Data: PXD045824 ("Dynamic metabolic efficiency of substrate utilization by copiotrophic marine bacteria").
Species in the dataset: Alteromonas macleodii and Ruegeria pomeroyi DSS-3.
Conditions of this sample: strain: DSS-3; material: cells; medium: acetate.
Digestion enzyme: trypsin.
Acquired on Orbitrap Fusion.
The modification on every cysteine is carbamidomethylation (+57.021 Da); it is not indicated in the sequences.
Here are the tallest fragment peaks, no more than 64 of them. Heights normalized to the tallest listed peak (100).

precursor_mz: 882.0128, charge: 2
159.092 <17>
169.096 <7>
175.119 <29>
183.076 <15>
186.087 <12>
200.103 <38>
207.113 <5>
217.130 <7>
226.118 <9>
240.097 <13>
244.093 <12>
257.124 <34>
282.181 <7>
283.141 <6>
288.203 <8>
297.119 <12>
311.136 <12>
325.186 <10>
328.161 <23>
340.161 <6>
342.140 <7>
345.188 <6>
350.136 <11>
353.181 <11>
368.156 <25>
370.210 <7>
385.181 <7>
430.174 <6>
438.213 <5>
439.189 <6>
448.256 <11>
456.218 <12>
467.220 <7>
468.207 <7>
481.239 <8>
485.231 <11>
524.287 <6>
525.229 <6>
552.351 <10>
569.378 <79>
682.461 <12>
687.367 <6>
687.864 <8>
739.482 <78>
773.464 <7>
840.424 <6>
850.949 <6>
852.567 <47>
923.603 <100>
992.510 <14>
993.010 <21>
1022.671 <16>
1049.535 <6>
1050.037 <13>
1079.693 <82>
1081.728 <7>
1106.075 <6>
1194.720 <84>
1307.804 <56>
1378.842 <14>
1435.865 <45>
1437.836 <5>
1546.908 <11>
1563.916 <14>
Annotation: 923.603 is y(9), 1194.720 is y(12), 1079.693 is y(11), 569.378 is y(5), 739.482 is y(7), 1307.804 is y(13), 852.567 is y(8), 1435.865 is y(15), 200.103 is b(2), 257.124 is internal-QQ, 175.119 is y(1), 368.156 is b(4)-NH3, 328.161 is b(3), 1022.671 is y(10), 183.076 is b(2)-NH3, 1378.842 is y(14), 1563.916 is y(16), 456.218 is b(5), 186.087 is internal-QG, 311.136 is b(3)-NH3, 682.461 is y(6), 1546.908 is y(16)-NH3, 552.351 is y(5)-NH3, 288.203 is y(2), 773.464 is y(16)-H2O++, 282.181 is internal-LPA, 169.096 is internal-PA, 370.210 is internal-QGAL, 385.181 is b(4), 840.424 is b(9), 439.189 is b(5)-NH3, 438.213 is b(5)-H2O
Likeliest peptide: AQQGALDGVALGLPALLR (99%)
Formula: C78H135N23O23 | Monoisotopic mass: 1762.0101 Da | Share of listed intensity explained: 76% | Backbone bonds with an ion: 14 of 17 | Observed mass: 1762.011 Da | Residues whose order the peaks leave open: A1-Q2, P14-L16